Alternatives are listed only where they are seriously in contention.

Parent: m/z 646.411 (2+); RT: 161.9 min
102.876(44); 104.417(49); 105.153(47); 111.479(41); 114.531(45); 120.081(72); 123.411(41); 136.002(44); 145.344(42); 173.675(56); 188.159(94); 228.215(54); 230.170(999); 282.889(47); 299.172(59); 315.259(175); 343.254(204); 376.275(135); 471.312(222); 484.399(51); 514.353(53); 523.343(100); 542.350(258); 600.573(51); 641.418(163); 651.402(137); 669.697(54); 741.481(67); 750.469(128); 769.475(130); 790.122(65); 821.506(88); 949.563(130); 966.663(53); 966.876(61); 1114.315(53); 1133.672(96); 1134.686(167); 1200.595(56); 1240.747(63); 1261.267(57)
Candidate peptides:
1) (tmt)-LQAVQFK(tmt) (prob. 99%)
PTMs: a TMT 6/10/11-plex tag on the N-terminus and a TMT 6/10/11-plex tag on K7
Formula: C55[13C]8H104N12[15N]2O14
Matched intensity: 69%
Cleavages seen: 6 of 6
Protein: Short-chain specific acyl-CoA dehydrogenase, mitochondrial (ACADS, A0A5F9C8K0)
Position in protein: 506-512
Organism: Oryctolagus cuniculus
Precursor neutral mass: 1290.807 Da
Stretches of unproven order: none
Fragment ions:
102.876(44) unassigned; 104.417(49) unassigned; 105.153(47) unassigned; 111.479(41) unassigned; 114.531(45) unassigned; 120.081(72) imm(F); 123.411(41) unassigned; 136.002(44) unassigned; 145.344(42) unassigned; 173.675(56) unassigned; 188.159(94) unassigned; 228.215(54) unassigned; 230.170(999) tag ion; 282.889(47) unassigned; 299.172(59) internal QAV; 315.259(175) a1; 343.254(204) b1; 376.275(135) y1; 471.312(222) b2; 484.399(51) unassigned; 514.353(53) a3; 523.343(100) y2; 542.350(258) b3; 600.573(51) unassigned; 641.418(163) b4; 651.402(137) y3; 669.697(54) unassigned; 741.481(67) a5; 750.469(128) y4; 769.475(130) b5; 790.122(65) unassigned; 821.506(88) y5; 949.563(130) y6; 966.663(53) unassigned; 966.876(61) unassigned; 1114.315(53) unassigned; 1133.672(96) unassigned; 1134.686(167) unassigned; 1200.595(56) unassigned; 1240.747(63) unassigned; 1261.267(57) unassigned

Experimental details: Sample source (organism): Oryctolagus cuniculus. For digestion, trypsin was used. The peptide ions were fragmented by HCD; the mass spectrometer was Q Exactive.